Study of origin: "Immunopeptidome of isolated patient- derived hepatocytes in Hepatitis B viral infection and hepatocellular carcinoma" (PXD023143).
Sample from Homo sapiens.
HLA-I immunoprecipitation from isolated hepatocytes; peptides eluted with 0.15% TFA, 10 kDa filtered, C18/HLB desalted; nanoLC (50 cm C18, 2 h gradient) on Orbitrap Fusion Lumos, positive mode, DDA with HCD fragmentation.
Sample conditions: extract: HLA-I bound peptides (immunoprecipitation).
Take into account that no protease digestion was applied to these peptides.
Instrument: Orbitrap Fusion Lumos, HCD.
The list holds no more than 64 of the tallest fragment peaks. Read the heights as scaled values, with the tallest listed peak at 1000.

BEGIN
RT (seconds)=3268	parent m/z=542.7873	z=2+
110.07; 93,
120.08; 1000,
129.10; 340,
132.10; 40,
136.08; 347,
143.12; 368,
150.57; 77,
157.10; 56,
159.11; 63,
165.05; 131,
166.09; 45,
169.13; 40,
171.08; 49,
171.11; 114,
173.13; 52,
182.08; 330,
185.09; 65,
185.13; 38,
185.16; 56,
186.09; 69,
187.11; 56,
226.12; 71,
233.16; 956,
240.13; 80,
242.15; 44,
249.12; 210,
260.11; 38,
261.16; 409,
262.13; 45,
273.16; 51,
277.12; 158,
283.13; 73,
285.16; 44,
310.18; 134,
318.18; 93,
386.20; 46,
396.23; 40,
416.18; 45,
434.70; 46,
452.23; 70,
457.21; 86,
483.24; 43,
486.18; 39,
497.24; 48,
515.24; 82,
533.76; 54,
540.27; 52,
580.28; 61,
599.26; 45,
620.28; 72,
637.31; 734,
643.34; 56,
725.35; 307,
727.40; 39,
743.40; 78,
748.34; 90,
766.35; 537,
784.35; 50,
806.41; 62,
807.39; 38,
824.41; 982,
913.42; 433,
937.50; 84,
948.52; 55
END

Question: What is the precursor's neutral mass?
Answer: Take the m/z, subtract 1.00728, multiply what remains by 2, and you get 1083.560 Da.

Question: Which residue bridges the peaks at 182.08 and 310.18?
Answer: The spacing comes out at 128.10. That corresponds to lysine (K), residue mass 128.09.

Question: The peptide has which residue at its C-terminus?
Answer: Tyrosine, i.e. Y.

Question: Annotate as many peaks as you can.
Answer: 182.08 (y1); 310.18 (y2); 540.27 (y4); 725.35 (y6); 824.41 (y7); 937.50 (y8); 261.16 (b2); 806.41 (y7-H2O); 807.39 (y7-NH3); 233.16 (a2); 129.10 (VG-CO internal); 157.10 (VG internal); 186.09 (GQ internal); 285.16 (VGQ internal); 386.20 (VGQT internal); 416.18 (GQTE internal); 120.08 (immonium F); 136.08 (immonium Y)

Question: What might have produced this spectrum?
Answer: FIVGQTEKY, almost certain

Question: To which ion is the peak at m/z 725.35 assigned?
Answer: The peak at m/z 725.35 is the ion y6, which here means the last 6 residues (GQTEKY), charge 1+.

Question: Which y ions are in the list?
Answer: y1, y2, y4, y6, y7 and y8.

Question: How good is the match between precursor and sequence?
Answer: The theoretical m/z is 542.7873, which gives an error of 0.0 ppm.